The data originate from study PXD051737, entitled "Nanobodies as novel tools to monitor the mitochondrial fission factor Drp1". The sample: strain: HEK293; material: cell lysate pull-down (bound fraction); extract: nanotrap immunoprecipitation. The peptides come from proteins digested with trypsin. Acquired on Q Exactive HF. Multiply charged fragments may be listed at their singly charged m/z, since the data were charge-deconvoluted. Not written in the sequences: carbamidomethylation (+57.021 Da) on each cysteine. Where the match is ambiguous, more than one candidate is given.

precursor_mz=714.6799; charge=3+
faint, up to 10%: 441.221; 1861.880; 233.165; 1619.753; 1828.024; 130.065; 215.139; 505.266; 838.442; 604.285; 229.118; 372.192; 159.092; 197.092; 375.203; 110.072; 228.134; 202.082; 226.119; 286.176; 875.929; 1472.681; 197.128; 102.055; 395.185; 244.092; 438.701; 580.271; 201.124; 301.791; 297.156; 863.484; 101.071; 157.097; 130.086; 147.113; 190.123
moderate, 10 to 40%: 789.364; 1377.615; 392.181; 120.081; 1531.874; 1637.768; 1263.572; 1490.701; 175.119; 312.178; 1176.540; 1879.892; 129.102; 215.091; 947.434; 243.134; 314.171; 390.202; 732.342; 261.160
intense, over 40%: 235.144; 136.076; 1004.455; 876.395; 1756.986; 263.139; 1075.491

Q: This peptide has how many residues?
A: It contains 20 residues.

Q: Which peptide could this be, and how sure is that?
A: YVELFLNSTAGASGGAYEHR
Confidence: high
Alternative assignments: nothing close

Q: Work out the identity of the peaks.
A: 175.119 is y1; 312.178 is y2; 441.221 is y3; 604.285 is y4; 732.342 is y6; 789.364 is y7; 395.185 is y7++; 876.395 is y8; 438.701 is y8++; 947.434 is y9; 1004.455 is y10; 1075.491 is y11; 1176.540 is y12; 1263.572 is y13; 1377.615 is y14; 1490.701 is y15; 1637.768 is y16; 875.929 is y17++; 1879.892 is y18; 263.139 is b2; 392.181 is b3; 505.266 is b4; 1472.681 is y15-H2O; 1619.753 is y16-H2O; 1861.880 is y18-H2O; 235.144 is a2; 201.124 is int VE-CO; 202.082 is int NS; 215.139 is int EL-CO; 228.134 is int LN; 229.118 is int VE; 233.165 is int LF-CO; 243.134 is int EL; 261.160 is int LF; 372.192 is int ELF-H2O; 375.203 is int FLN; 390.202 is int ELF; 102.055 is imm. E; 110.072 is imm. H; 120.081 is imm. F; 136.076 is imm. Y

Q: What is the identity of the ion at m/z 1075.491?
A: The ion y11 gives the peak at m/z 1075.491; it corresponds to the last 11 residues (AGASGGAYEHR), charge 1+.

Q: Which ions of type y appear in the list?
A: y1, y2, y3, y4, y6, y7, y8, y9, y10, y11, y12, y13, y14, y15, y16, y17 and y18.

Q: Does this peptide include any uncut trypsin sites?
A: No missed cleavages.

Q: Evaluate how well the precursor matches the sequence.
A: The m/z calculates to 714.6799, so the error is 0.0 ppm.